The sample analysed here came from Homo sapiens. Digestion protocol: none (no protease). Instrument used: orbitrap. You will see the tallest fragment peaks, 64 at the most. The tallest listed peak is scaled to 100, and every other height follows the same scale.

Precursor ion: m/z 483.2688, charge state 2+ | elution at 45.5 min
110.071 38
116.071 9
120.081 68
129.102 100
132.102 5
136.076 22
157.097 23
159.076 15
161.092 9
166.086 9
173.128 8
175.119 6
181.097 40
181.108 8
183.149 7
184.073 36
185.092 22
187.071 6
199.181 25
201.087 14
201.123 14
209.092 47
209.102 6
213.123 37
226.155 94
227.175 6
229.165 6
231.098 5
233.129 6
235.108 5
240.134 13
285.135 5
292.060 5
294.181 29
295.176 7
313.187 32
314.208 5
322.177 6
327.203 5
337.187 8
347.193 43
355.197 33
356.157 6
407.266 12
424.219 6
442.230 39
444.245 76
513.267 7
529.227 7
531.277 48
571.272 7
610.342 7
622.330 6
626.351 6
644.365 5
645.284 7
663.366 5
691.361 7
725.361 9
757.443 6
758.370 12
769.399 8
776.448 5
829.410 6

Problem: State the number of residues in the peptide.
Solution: 9 amino acid residues.

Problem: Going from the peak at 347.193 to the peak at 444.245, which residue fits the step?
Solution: The residue matching the gap of 97.052 is proline (P), residue mass 97.053.

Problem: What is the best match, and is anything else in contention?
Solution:
- [Gln->pyro-Glu]-QPLLSPKEA 0.99

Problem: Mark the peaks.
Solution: {"y3": 347.193, "y4": 444.245, "y5": 531.277, "y6": 644.365, "y7": 757.443, "b2": 209.092, "b3": 322.177, "y2-H2O": 201.087, "y5-H2O": 513.267, "y6-H2O": 626.351, "a2": 181.097, "a3": 294.181, "internal-SPK-H2O": 295.176, "internal-SPK": 313.187, "internal-LLS": 314.208, "internal-PKE-H2O": 337.187, "internal-PKE": 355.197, "internal-SPKE": 442.230}

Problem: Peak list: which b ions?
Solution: b2 and b3.

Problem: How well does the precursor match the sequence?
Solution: The error is +0.1 ppm, given a calculated m/z of 483.2688.

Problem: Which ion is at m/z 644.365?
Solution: m/z 644.365 is labelled y6, which refers to the last 6 residues (LSPKEA), charge 1+.